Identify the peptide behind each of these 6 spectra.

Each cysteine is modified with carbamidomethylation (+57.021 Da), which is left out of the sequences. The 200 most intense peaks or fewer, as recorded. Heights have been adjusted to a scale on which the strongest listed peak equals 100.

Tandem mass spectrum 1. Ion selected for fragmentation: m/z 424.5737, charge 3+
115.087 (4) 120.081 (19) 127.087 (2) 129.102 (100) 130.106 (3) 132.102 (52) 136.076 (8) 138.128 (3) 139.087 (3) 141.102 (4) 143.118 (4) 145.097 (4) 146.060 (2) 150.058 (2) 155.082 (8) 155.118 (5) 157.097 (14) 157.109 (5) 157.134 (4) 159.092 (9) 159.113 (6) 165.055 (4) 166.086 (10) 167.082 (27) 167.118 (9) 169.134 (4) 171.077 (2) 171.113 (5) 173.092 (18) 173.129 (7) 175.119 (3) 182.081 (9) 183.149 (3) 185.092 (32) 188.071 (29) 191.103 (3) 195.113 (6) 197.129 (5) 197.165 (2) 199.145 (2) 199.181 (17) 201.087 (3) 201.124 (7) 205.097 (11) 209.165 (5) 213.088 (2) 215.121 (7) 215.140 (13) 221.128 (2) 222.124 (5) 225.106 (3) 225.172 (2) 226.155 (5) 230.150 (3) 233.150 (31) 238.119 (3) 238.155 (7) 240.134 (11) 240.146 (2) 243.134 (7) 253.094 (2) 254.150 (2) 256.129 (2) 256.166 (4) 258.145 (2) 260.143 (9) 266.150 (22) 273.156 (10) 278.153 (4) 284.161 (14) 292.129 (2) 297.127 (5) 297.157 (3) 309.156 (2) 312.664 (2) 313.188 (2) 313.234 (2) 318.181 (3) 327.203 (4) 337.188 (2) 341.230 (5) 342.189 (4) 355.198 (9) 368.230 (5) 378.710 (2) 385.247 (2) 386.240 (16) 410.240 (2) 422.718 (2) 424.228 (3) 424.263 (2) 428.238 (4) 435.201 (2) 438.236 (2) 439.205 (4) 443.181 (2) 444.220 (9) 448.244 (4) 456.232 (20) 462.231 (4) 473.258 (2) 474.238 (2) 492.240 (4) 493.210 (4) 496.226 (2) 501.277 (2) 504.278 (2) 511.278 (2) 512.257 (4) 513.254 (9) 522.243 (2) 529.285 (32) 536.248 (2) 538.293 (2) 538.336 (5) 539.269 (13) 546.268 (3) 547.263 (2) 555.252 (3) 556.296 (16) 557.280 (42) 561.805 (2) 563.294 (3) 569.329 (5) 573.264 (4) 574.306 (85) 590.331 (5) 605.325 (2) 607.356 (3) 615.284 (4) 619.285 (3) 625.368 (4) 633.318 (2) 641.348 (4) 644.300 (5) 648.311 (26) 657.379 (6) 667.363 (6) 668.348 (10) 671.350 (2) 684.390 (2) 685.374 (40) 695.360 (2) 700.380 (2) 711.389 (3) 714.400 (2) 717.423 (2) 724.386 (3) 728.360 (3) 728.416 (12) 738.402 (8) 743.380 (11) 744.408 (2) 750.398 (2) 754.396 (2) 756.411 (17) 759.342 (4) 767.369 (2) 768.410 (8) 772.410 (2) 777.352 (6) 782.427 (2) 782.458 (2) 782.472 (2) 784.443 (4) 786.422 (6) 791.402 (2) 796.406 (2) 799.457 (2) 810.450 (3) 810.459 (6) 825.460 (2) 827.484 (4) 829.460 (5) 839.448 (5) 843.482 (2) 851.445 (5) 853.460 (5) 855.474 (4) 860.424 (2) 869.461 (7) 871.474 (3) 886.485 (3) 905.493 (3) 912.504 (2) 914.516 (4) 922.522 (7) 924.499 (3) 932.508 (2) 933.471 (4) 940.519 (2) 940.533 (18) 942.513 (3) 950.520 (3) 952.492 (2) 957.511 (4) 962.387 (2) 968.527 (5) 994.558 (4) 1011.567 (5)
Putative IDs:
1. RQGNTKPSVATL (confidence 99%)
Fragment annotation:
- 132.102: y_1
- 233.150: y_2
- 342.189: b_3
- 456.232: b_4
- 557.280: b_5
- 685.374: b_6
- 782.427: b_7
- 869.461: b_8
- 968.527: b_9
- 215.140: y_2-H2O
- 385.247: y_4-H2O
- 569.329: y_6-H2O
- 799.457: y_8-NH3
- 439.205: b_4-NH3
- 539.269: b_5-H2O
- 667.363: b_6-H2O
- 668.348: b_6-NH3
- 851.445: b_8-H2O
- 950.520: b_9-H2O
- 511.278: b_10-H2O++
- 561.805: b_11-H2O++
- 428.238: a_4
- 529.285: a_5
- 657.379: a_6
- 940.533: a_9
- 240.134: int(SVA-H2O)
- 258.145: int(SVA)
- 266.150: int(PSV-H2O)
- 284.161: int(PSV)
- 313.188: int(KPS)
- 327.203: int(TKP)
- 355.198: int(PSVA)

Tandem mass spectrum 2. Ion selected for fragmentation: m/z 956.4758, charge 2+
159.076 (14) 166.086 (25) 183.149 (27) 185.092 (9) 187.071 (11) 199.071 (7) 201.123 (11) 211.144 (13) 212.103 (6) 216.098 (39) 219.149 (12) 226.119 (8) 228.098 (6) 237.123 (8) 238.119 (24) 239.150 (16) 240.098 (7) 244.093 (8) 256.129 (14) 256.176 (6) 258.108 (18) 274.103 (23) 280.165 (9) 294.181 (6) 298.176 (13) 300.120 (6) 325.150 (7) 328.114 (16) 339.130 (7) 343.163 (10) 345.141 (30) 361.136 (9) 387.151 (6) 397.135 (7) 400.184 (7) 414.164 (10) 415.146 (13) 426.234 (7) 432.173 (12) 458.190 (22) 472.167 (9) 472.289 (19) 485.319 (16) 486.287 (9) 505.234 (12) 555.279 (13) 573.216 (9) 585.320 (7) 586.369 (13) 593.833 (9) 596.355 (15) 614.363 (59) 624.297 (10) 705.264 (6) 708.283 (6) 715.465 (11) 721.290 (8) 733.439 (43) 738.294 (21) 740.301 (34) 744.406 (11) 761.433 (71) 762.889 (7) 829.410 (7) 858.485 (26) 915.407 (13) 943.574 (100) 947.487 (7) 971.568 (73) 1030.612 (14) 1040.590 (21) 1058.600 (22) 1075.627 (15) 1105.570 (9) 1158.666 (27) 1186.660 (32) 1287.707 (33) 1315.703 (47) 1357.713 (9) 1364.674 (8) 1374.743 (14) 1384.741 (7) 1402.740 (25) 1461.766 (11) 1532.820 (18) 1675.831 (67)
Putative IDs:
1. VRTKEFPISQESSADAF (confidence 99%)
Fragment annotation:
- 166.086: y_1
- 237.123: y_2
- 256.176: b_2
- 485.319: b_4
- 614.363: b_5
- 761.433: b_6
- 858.485: b_7
- 971.568: b_8
- 486.287: b_8++
- 1058.600: b_9
- 1186.660: b_10
- 593.833: b_10++
- 1315.703: b_11
- 1402.740: b_12
- 1675.831: b_15
- 708.283: y_7-H2O
- 239.150: b_2-NH3
- 596.355: b_5-H2O
- 744.406: b_6-NH3
- 1040.590: b_9-H2O
- 585.320: b_10-NH3++
- 829.410: b_15-H2O++
- 586.369: a_5
- 733.439: a_6
- 943.574: a_8
- 1030.612: a_9
- 1158.666: a_10
- 1287.707: a_11
- 1374.743: a_12
- 258.108: int(ADA)
- 274.103: int(SAD)
- 280.165: int(PIS-H2O)
- 298.176: int(PIS)
- 345.141: int(SQE)
- 361.136: int(SSAD)
- 426.234: int(PISQ)
- 432.173: int(SQES)
- 555.279: int(PISQE)

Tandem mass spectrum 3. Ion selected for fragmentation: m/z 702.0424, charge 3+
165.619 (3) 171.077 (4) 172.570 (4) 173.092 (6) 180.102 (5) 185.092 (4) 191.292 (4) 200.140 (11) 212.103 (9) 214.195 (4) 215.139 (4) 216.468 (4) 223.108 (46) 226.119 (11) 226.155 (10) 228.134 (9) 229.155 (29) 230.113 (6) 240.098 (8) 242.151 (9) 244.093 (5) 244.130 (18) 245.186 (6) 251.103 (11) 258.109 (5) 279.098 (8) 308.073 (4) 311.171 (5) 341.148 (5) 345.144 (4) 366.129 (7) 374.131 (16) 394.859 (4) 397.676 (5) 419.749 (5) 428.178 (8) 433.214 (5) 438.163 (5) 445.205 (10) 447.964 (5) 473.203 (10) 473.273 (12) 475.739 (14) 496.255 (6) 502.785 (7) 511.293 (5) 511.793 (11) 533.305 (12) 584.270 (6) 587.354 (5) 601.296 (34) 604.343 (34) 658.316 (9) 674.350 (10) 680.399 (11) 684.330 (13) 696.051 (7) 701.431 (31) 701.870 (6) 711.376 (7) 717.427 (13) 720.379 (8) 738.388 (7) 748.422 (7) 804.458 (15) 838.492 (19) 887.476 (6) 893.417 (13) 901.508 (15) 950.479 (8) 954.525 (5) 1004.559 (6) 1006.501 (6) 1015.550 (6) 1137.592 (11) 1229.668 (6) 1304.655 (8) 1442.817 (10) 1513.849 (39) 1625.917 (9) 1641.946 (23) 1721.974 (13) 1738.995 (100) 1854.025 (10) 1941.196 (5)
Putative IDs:
1. SYDPKAVRATNPSIAGSRTL (confidence 99%)
Fragment annotation:
- 533.305: y_5
- 604.343: y_6
- 717.427: y_7
- 804.458: y_8
- 901.508: y_9
- 1015.550: y_10
- 1442.817: y_14
- 1513.849: y_15
- 1641.946: y_16
- 1738.995: y_17
- 1854.025: y_18
- 251.103: b_2
- 366.129: b_3
- 215.139: y_2-H2O
- 748.422: y_15-H2O++
- 1721.974: y_17-NH3
- 223.108: a_2
- 173.092: int(AT)
- 185.092: int(PS)
- 200.140: int(KA)
- 212.103: int(NP)
- 226.155: int(PK)
- 242.151: int(IAG)
- 279.098: int(YD)

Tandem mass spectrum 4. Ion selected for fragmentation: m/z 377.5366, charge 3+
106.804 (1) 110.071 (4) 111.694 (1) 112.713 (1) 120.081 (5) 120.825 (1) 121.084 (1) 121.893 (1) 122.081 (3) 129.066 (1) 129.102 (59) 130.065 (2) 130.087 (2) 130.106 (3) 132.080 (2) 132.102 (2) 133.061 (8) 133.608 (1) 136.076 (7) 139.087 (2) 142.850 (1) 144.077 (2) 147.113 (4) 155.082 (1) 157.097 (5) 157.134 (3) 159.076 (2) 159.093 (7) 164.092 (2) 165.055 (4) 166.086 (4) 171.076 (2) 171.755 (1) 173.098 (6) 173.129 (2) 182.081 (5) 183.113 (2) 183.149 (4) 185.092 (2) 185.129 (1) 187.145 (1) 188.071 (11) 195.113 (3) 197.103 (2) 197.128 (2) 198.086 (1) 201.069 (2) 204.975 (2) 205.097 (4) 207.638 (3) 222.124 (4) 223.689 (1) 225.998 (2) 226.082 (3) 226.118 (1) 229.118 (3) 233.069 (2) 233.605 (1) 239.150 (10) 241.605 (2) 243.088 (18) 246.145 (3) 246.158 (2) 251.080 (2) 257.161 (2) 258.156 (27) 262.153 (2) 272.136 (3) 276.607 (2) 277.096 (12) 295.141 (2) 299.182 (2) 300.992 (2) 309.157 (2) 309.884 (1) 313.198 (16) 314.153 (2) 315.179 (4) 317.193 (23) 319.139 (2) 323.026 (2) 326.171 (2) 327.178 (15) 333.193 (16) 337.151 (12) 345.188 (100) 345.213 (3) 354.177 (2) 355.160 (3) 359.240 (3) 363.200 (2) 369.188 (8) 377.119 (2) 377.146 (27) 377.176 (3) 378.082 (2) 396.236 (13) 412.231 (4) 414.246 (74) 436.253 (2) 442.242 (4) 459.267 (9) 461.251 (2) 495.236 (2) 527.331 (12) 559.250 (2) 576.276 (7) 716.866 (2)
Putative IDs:
1. TRSPIDQKW (confidence 99%)
Fragment annotation:
- 205.097: y_1
- 333.193: y_2
- 461.251: y_3
- 576.276: y_4
- 258.156: b_2
- 345.188: b_3
- 173.098: b_3++
- 442.242: b_4
- 315.179: y_2-H2O
- 559.250: y_4-NH3
- 327.178: b_3-H2O
- 164.092: b_3-H2O++
- 317.193: a_3
- 414.246: a_4
- 326.171: int(PID)
- 159.093: imm. W

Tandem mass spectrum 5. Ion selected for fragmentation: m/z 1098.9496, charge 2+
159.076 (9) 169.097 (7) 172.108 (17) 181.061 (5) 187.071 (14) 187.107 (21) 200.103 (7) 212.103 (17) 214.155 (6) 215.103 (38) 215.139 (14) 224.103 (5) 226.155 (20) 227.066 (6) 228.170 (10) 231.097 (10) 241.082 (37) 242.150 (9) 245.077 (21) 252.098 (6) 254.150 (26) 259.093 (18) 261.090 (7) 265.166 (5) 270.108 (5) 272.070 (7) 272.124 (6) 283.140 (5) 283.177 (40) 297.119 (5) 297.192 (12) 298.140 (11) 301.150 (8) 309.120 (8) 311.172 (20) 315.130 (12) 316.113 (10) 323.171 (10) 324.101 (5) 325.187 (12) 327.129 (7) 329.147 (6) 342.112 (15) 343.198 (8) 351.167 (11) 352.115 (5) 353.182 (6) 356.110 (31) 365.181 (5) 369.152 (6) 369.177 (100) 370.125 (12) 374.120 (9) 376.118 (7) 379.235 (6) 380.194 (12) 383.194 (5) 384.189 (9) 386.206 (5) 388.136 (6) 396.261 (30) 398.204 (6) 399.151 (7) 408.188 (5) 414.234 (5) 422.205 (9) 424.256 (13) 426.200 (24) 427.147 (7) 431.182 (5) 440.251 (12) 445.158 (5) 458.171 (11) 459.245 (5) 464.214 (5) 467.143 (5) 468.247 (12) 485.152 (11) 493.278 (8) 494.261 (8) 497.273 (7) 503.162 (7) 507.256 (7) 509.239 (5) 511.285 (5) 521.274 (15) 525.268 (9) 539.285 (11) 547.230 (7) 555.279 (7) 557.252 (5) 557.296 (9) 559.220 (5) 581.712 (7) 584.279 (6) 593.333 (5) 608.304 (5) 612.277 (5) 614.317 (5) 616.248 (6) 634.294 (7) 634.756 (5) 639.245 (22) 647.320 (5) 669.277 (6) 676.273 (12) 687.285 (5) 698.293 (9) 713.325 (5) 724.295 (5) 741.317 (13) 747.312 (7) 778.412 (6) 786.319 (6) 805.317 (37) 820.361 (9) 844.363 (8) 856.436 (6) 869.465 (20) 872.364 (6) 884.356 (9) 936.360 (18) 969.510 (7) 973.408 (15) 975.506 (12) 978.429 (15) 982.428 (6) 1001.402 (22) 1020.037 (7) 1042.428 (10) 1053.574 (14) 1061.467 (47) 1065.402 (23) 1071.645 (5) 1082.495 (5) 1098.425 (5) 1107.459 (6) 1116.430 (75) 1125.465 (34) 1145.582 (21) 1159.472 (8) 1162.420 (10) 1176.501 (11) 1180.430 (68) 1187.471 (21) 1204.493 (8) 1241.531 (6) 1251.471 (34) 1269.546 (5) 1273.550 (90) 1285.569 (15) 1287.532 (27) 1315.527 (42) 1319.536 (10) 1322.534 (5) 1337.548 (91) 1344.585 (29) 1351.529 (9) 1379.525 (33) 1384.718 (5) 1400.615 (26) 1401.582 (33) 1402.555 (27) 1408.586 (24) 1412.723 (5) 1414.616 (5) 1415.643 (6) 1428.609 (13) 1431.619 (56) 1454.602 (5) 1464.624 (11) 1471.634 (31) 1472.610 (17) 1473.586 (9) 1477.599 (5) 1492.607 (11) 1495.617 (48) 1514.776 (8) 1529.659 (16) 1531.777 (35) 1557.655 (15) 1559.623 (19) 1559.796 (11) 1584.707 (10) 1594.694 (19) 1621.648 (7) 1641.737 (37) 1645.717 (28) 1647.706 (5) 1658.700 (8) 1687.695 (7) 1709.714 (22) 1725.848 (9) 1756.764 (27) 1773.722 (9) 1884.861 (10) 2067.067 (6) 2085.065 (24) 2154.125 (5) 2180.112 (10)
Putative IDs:
1. GGM[Oxidation]REEEMEDAQLEEEDAL (confidence 90%)
Fragment annotation:
- 547.230: b_5
- 676.273: b_6
- 805.317: b_7
- 936.360: b_8
- 1065.402: b_9
- 1180.430: b_10
- 1251.471: b_11
- 1379.525: b_12
- 1492.607: b_13
- 1621.648: b_14
- 687.285: y_6-H2O
- 612.277: b_6-CH4SO
- 741.317: b_7-CH4SO
- 872.364: b_8-CH4SO
- 1001.402: b_9-CH4SO
- 1116.430: b_10-CH4SO
- 1162.420: b_10-H2O
- 581.712: b_10-H2O++
- 1187.471: b_11-CH4SO
- 1315.527: b_12-CH4SO
- 1428.609: b_13-CH4SO
- 1557.655: b_14-CH4SO
- 1351.529: a_12
- 1464.624: a_13

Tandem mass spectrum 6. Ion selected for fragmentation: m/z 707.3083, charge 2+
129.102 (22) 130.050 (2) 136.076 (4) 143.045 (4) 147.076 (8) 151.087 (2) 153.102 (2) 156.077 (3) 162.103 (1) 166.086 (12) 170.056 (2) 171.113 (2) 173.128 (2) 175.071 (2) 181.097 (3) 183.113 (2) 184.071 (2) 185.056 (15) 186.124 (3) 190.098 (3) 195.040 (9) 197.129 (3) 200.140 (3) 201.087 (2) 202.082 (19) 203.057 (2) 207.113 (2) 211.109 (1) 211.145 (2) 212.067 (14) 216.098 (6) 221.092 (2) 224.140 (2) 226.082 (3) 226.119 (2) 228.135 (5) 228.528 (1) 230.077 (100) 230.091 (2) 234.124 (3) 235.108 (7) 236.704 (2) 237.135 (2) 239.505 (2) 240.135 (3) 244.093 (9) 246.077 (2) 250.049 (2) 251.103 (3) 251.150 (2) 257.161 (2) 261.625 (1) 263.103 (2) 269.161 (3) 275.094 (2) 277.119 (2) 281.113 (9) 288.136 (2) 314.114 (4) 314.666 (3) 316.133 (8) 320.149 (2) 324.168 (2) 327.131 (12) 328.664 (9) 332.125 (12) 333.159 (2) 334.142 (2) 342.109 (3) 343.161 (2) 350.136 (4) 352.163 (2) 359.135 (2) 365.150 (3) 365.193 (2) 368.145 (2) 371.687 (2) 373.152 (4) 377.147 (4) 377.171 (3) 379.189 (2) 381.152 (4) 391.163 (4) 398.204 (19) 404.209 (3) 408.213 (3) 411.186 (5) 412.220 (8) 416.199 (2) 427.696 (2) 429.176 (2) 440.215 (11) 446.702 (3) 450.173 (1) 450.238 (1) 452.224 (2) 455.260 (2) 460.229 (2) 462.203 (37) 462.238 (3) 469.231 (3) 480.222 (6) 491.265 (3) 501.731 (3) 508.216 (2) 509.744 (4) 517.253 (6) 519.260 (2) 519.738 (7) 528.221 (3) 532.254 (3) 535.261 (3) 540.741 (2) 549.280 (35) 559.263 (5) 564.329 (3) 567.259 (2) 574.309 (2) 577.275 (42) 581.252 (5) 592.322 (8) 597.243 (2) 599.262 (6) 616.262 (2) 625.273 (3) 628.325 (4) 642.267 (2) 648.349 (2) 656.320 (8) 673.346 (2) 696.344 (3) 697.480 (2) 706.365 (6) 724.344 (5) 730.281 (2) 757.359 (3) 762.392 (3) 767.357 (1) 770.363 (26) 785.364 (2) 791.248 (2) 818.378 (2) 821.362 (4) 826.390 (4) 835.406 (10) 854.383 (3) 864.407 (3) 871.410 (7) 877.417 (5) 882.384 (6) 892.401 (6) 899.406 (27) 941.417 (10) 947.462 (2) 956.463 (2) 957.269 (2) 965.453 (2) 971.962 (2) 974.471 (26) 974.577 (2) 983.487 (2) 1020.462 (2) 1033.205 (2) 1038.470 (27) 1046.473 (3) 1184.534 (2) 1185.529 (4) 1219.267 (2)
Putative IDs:
1. KGM[Oxidation]SVHNEFSDF (confidence 99%)
Fragment annotation:
- 166.086: y_1
- 281.113: y_2
- 368.145: y_3
- 186.124: b_2
- 333.159: b_3
- 519.260: b_5
- 656.320: b_6
- 328.664: b_6++
- 770.363: b_7
- 899.406: b_8
- 1046.473: b_9
- 567.259: b_10++
- 263.103: y_2-H2O
- 350.136: y_3-H2O
- 269.161: b_3-CH4SO
- 316.133: b_3-NH3
- 455.260: b_5-CH4SO
- 592.322: b_6-CH4SO
- 320.149: b_6-NH3++
- 706.365: b_7-CH4SO
- 377.171: b_7-NH3++
- 835.406: b_8-CH4SO
- 882.384: b_8-NH3
- 1184.534: b_11-CH4SO
- 616.262: b_11-NH3++
- 491.265: a_5
- 628.325: a_6
- 871.410: a_8

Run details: Sample species: Caenorhabditis elegans. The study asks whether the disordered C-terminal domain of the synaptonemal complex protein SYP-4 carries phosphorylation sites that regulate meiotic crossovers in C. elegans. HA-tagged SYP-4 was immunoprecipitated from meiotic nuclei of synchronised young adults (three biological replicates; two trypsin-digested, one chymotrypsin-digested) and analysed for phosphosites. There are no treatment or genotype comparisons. Proteins were digested with chymotrypsin.